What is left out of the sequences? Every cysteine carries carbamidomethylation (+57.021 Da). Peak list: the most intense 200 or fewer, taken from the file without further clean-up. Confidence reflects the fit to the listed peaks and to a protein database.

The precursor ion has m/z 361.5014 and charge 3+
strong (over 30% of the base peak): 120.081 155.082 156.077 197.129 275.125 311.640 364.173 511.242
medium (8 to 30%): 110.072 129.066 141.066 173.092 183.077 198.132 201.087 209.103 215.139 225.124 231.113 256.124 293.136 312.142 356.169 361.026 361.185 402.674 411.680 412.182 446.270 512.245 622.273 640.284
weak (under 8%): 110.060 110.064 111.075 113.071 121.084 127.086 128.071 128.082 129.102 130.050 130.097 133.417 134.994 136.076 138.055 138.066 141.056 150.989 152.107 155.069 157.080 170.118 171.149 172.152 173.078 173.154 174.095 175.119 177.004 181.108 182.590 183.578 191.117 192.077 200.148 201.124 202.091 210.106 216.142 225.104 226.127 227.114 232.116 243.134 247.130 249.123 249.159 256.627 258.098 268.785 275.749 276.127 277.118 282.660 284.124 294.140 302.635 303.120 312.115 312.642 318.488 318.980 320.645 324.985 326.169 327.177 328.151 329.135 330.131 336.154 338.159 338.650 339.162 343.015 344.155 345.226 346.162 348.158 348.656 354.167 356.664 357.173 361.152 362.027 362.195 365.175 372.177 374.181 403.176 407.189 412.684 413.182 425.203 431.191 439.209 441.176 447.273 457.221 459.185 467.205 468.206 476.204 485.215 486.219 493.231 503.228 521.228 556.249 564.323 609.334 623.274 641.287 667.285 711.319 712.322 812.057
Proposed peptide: ELEAEFAHH - very strong, 99%
Precursor mass error: -0.5 ppm
Matched peaks:
mz,ion
110.072,immonium H
111.075,immonium H iso1
120.081,immonium F
121.084,immonium F iso1
138.066,y1-H2O
156.077,y1
157.080,y1 iso1
173.092,int. EA-CO
174.095,int. EA-CO iso1
181.108,int. AH-CO
182.590,y3²⁺
183.077,int. EA-H2O
201.087,int. EA
202.091,int. EA iso1
209.103,int. AH
210.106,int. AH iso1
215.139,a2
216.142,a2 iso1
225.124,b2-H2O
226.127,b2-H2O iso1
243.134,b2
249.123,int. EF-CO
256.124,y4²⁺
256.627,y4²⁺ iso1
275.125,y2-H2O
276.127,y2-H2O iso1
277.118,int. EF
293.136,y2
294.140,y2 iso1
311.640,y5-H2O²⁺
312.142,y5-H2O²⁺ iso1
312.642,y5-H2O²⁺ iso2
318.488,y8³⁺
320.645,y5²⁺
330.131,int. EAE
346.162,y3-H2O
348.158,int. AEF
354.167,b3-H2O
356.169,int. FAH
357.173,int. FAH iso1
364.173,y3
365.175,y3 iso1
372.177,b3
411.680,y7-H2O²⁺
412.182,y7-H2O²⁺ iso1
412.684,y7-H2O²⁺ iso2
425.203,b4-H2O
485.215,int. EFAH
486.219,int. EFAH iso1
493.231,y4-H2O
511.242,y4
512.245,y4 iso1
622.273,y5-H2O
623.274,y5-H2O iso1
640.284,y5
641.287,y5 iso1
711.319,y6
712.322,y6 iso1

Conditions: The sample was taken from Homo sapiens. The spectra were recorded with HCD fragmentation.